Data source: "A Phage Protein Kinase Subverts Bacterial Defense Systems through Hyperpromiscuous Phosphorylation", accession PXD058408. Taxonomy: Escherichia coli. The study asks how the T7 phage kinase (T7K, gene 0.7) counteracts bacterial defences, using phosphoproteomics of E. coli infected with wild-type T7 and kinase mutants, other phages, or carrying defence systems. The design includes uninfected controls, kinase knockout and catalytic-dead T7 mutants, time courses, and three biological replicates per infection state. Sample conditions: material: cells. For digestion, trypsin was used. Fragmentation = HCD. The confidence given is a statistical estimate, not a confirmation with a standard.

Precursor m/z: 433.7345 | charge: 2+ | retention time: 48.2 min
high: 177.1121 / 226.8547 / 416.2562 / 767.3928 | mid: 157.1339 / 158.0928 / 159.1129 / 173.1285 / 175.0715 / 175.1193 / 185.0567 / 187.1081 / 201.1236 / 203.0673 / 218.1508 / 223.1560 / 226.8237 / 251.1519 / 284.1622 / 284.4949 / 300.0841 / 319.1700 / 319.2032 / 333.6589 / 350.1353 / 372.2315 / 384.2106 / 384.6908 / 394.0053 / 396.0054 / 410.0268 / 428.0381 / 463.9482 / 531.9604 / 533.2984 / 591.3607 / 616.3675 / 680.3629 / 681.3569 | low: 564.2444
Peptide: VSFDVTAK (confidence 0.99)
Modified residues: none; Molecular formula: C39H63N9O13; Calculated mass: 865.4545 Da; Precursor mass error: -0.1 ppm; Explained intensity: 26%; Bond coverage: 5 of 7; Measured neutral mass: 865.454 Da
Fragment ions:
* 767.3928 = y7
* 680.3629 = y6
* 159.1129 = a2
* 533.2984 = y5
* 201.1236 = y2-17
* 319.2032 = y3
* 187.1081 = b2
* 350.1353 = internal SFD
* 218.1508 = y2